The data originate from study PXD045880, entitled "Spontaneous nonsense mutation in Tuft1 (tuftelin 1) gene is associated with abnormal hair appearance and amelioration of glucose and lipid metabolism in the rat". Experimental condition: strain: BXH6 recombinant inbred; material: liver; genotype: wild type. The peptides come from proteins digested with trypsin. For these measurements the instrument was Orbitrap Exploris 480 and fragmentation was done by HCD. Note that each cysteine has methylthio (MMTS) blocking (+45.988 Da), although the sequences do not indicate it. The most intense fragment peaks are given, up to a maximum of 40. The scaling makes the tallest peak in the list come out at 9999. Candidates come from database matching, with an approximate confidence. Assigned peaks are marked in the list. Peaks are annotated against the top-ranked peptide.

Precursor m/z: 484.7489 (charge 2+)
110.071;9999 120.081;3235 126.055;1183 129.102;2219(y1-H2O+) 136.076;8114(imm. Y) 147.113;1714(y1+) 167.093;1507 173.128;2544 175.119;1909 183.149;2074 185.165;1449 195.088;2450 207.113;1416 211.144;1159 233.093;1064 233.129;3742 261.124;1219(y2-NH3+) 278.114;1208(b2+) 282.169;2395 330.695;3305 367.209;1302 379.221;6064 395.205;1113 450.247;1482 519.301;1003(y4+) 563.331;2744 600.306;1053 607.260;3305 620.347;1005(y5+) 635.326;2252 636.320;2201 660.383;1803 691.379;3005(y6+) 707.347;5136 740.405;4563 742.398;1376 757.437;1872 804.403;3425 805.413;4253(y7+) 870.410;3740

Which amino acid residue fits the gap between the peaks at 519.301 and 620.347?
That is a gap of 101.046, so it matches threonine (T) (residue mass 101.048).

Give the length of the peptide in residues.
It has 8 residues.

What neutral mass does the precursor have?
In daltons, 967.483, from (m/z − 1.00728) × 2.

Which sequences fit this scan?
1. YNATLQMK (0.99)

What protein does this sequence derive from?
Ras homolog family member D (Rhod, A0A8I6GKV0), residues 54 to 61; number of other genes with the same peptide: 1.

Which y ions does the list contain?
y1, y4, y5, y6 and y7.